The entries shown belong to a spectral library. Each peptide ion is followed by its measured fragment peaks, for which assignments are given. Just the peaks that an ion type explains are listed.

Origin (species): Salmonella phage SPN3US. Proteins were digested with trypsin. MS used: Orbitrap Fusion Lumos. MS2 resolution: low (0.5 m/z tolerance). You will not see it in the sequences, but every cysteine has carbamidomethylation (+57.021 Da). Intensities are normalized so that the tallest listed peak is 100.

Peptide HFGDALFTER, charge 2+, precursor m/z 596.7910
120.15 30 imm F
175.16 53 y1
257.13 78 a2
285.12 69 b2
439.17 14 b4-H2O
457.18 13 b4
552.26 15 y4
587.88 30 p-H2O^2
665.34 13 y5
736.30 44 y6
851.35 14 y7
908.33 100 y8
909.30 11 y8 iso1
1055.40 80 y9
Probability: 99%